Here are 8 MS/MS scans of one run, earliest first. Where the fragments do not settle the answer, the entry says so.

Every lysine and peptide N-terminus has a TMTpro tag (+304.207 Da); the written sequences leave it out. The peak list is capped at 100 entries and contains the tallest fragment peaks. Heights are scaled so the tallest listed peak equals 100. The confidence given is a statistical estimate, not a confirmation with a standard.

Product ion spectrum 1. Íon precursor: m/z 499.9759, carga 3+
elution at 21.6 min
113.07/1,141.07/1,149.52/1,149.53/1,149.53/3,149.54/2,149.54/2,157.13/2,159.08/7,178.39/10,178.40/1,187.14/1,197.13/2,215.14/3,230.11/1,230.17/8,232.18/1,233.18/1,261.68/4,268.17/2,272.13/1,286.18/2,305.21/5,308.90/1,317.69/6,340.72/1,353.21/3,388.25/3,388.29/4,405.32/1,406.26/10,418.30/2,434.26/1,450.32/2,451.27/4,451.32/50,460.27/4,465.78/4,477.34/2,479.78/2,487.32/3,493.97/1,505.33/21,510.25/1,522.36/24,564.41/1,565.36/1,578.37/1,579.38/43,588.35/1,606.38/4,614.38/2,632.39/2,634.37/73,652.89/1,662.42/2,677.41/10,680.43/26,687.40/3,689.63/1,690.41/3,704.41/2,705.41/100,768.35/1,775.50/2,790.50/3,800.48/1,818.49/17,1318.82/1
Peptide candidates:
1. TVEALTGAK: 0.99
What each peak is:
ion	m/z
b4	705.41
b3	634.37
y1	451.32
y3	579.38
y4	680.43
y2	522.36
b2	505.33
b5	818.49
b1	406.26
a4	677.41
TG internal	159.08
whole tag	305.21
y2^2	261.68
a3	606.38
y5-H2O^2	388.25
a5	790.50
b4-H2O	687.40
b2-H2O	487.32
LT internal	215.14
ALT-H2O internal	268.17
y5-H2O	775.50
LT-H2O internal	197.13
a2	477.34
ALT internal	286.18
y4-H2O	662.42
precursor-H2O^3	493.97
LT-CO internal	187.14
TG-H2O internal	141.07
b5-H2O	800.48
y4^2	340.72
TGA internal	230.11

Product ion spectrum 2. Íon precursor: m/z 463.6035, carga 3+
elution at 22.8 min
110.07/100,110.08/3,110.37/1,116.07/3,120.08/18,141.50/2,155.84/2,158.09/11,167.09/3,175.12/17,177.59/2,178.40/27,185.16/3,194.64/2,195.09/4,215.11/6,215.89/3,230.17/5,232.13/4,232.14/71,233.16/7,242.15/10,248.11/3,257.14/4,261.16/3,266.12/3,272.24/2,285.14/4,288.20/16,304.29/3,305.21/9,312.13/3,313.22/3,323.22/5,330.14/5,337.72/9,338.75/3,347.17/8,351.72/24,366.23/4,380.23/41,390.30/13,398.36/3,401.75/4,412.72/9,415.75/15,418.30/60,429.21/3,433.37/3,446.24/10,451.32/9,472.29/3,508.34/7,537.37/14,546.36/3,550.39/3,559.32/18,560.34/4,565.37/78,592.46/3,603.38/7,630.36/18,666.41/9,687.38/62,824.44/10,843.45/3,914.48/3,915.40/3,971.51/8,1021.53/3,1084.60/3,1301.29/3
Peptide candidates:
1. LFHGALVDGR: 0.99
Protein: Uncharacterized protein YHR127W (YHR127W, P38833) | Position in protein: 218-227
What each peak is:
ion	m/z
H immonium	110.07
b2	565.37
y2	232.14
y7	687.38
b1	418.30
b4^2	380.23
b3^2	351.72
F immonium	120.08
y6	630.36
y5	559.32
y1	175.12
b5^2	415.75
a2	537.37
a1	390.30
y1-NH3	158.09
y8	824.44
GAL internal	242.15
y4	446.24
whole tag	305.21
y8^2	412.72
y9	971.51
y3	347.17
y2-NH3	215.11
y3-NH3	330.14
HG internal	195.09
FH internal	285.14
FH-CO internal	257.14
y4-NH3	429.21
HGA internal	266.12
HG-CO internal	167.09
b6^2	472.29

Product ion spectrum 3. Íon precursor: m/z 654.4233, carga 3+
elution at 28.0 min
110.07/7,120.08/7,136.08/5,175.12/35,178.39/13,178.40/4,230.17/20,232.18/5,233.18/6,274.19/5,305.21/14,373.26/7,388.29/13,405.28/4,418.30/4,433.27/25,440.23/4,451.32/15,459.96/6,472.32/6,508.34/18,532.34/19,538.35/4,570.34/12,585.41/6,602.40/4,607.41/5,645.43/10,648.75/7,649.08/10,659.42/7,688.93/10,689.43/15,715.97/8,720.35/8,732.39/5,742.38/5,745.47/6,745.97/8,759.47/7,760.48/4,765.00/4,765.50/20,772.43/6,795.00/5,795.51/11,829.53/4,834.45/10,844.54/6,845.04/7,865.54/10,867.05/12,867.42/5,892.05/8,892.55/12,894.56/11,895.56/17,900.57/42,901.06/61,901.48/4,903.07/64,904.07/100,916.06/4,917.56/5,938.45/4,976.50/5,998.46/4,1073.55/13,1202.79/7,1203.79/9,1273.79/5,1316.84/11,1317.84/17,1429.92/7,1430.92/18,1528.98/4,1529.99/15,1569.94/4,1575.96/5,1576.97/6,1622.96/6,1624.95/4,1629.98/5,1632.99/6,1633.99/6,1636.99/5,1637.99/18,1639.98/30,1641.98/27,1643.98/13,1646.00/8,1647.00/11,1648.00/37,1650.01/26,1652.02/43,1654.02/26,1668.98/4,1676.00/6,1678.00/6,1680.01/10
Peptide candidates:
1. QVLNGQKIVVVR: 0.99
Protein: Large ribosomal subunit protein uL13B (RPL16B, P26785) | Position in protein: 25-36
What each peak is:
ion	m/z
y1	175.12
b1	433.27
b2	532.34
y9+i	1317.84
b7^2+i	689.43
whole tag	305.21
y9	1316.84
b3	645.43
b7^2	688.93
precursor-NH3^3+i	649.08
y8+i	1203.79
b8^2+i	745.97
y8	1202.79
precursor-NH3^3	648.75
b10^2+i	845.04
y3	373.26
b4	759.47
y10	1429.92
y4	472.32
b10^2	844.54
y5	585.41
b8^2	745.47
y2	274.19
b9^2	795.00
a1	405.28
y11^2	765.00
y11	1528.98

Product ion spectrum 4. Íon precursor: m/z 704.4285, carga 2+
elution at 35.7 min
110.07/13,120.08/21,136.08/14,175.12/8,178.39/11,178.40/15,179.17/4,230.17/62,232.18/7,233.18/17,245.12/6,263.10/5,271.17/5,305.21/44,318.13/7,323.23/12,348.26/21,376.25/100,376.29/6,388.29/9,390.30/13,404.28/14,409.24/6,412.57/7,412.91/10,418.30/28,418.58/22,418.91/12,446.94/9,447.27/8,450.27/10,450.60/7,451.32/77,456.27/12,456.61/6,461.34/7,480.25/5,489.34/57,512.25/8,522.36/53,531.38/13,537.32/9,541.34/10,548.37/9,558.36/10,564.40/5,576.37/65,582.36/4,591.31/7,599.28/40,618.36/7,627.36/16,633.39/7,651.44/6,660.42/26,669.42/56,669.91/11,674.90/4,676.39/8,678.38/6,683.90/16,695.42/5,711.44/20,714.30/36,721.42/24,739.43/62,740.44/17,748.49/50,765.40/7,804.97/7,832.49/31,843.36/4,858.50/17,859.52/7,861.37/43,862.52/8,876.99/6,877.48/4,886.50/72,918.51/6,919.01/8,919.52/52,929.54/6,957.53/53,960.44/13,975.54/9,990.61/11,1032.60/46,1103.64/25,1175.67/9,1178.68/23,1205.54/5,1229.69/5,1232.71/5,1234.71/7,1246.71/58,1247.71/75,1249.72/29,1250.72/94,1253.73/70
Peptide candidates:
1. LASYFAK: 0.70
2. LAYSFAK: 0.05
What each peak is under the best match:
ion	m/z
y1	451.32
b5	886.50
b3	576.37
b4	739.43
b2	489.34
y3	669.42
y2	522.36
b6	957.53
y5	919.52
whole tag	305.21
y4	832.49
b1	418.30
b4-H2O	721.42
F immonium	120.08
a4	711.44
a5	858.50
Y immonium	136.08
a1	390.30
b3-H2O	558.36
a3	548.37
a2	461.34
a6	929.54
precursor-H2O^2	695.42

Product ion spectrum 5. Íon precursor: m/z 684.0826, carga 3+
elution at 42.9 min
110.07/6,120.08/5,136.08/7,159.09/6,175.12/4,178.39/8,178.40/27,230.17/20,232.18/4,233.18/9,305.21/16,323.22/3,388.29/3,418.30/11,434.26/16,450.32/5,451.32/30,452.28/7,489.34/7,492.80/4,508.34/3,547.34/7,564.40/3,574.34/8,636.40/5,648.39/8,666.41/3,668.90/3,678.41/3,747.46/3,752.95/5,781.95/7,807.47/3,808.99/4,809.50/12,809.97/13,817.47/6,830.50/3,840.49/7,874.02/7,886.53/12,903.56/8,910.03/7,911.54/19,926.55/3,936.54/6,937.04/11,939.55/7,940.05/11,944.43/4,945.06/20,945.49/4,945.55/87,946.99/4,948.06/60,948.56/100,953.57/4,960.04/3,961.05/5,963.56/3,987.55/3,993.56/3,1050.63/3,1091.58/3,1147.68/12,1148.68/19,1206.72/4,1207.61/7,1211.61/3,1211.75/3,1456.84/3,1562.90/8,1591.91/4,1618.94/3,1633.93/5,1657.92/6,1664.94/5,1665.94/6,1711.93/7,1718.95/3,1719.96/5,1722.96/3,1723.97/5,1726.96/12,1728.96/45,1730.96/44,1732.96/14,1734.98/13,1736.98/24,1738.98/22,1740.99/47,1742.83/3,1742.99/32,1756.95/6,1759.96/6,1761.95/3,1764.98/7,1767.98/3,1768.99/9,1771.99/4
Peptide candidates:
1. ELTVRPPLGFGQK: 0.90
Protein: tRNA (uracil(54)-C(5))-methyltransferase (TRM2, A7A016) | Position in protein: 282-294
What each peak is:
ion	m/z
y1	451.32
b1	434.26
whole tag	305.21
y8	1147.68
b5-NH3	886.53
b3	648.39
y8^2	574.34
b5	903.56
b5^2	452.28
y5	840.49
b2	547.34
y6-NH3	936.54
F immonium	120.08
y3	636.40
y6	953.57
y12^2	808.99
precursor-NH3^3	678.41
y7	1050.63
b4	747.46

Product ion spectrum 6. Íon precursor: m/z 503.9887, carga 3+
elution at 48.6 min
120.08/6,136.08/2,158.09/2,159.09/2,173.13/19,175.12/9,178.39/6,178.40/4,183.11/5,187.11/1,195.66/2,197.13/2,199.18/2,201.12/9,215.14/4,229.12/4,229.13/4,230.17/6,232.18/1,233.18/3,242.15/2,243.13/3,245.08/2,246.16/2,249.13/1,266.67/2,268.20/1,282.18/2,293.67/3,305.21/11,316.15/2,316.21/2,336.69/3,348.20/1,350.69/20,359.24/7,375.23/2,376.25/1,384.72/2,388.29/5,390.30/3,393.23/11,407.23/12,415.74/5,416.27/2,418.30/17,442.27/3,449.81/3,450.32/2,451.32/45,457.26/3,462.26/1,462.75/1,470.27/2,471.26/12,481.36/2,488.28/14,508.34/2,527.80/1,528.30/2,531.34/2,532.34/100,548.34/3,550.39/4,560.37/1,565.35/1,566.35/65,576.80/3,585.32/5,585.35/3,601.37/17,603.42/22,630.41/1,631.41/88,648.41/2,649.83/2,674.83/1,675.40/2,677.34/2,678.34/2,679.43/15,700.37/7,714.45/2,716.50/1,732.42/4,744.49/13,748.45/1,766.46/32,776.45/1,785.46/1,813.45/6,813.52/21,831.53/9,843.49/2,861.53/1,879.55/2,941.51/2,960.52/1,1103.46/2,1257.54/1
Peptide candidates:
1. LNVLSLDK: 0.99
Protein: Calcium-transporting ATPase 1 (PMR1, P13586) | Position in protein: 396-403
What each peak is:
ion	m/z
b2	532.34
b3	631.41
y2	566.35
y1	451.32
y4	766.46
a3	603.42
b5-H2O	813.52
LS-CO internal	173.13
b1	418.30
y3	679.43
b4	744.49
whole tag	305.21
LS internal	201.12
b5	831.53
LS-H2O internal	183.11
LD internal	229.12
a1	390.30
y2-H2O	548.34
y5	879.55
SLD internal	316.15
a4	716.50
y4-H2O	748.45
y5-H2O	861.53

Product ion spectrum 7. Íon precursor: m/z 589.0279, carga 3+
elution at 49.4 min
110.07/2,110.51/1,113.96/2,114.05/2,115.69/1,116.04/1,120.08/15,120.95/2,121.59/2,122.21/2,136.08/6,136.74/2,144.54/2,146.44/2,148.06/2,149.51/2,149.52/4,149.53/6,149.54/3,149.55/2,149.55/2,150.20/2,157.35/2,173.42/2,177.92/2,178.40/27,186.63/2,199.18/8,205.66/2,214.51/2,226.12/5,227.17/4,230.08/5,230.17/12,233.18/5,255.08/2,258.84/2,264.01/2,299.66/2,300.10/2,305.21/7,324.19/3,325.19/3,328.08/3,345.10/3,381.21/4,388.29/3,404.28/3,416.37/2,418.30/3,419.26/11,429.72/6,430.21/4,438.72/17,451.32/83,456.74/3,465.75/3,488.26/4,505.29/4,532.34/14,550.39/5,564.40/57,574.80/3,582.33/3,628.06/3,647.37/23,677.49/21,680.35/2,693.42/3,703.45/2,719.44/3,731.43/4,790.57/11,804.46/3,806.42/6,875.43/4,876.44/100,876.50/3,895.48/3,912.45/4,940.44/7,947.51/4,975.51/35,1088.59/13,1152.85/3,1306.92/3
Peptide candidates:
1. NLDNDVLLIK: 0.99
Protein: Protein ROD1 (ROD1, Q02805) | Position in protein: 21-30
What each peak is:
ion	m/z
b5	876.44
y1	451.32
y2	564.40
b6	975.51
b3	647.37
y3	677.49
b2	532.34
b7	1088.59
b1	419.26
y4	790.57
LL-CO internal	199.18
whole tag	305.21
DN internal	230.08
LL internal	227.17
a6	947.51
DND internal	345.10

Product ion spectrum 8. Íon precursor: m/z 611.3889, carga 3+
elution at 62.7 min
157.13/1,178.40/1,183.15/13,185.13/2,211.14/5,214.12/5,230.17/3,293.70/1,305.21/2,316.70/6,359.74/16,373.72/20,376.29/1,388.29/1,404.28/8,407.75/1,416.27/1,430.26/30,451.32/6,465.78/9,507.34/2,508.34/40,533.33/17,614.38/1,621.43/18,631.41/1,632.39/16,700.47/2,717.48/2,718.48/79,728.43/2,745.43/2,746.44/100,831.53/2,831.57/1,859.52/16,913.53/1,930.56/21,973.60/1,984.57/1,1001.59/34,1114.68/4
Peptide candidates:
1. VEVNLAAIPLGK: 0.99
Protein: Cytochrome b-c1 complex subunit Rieske, mitochondrial (RIP1, P08067) | Position in protein: 94-105
What each peak is:
ion	m/z
b4	746.44
y4	718.48
y2	508.34
b7	1001.59
b6	930.56
y3	621.43
b2	533.33
b3	632.39
y4^2	359.74
b5	859.52
IP-CO internal	183.15
b1	404.28
y1	451.32
IP internal	211.14
VN internal	214.12
b8	1114.68
b4-H2O	728.43
whole tag	305.21
y4-H2O	700.47
a5	831.53
LA internal	185.13
a7	973.60
b7-NH3	984.57
LA-CO internal	157.13
b6-NH3	913.53
b3-H2O	614.38
y5	831.57
a1	376.29

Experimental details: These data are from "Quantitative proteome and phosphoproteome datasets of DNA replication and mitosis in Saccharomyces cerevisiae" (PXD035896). organism=Saccharomyces cerevisiae. Experimental condition: strain: W303; material: cells; genotype: wild type; medium: YEPD (yeast extract, peptone, glucose); method: TMT isobaric labelling. Proteolysis: trypsin. The spectra were recorded with HCD fragmentation.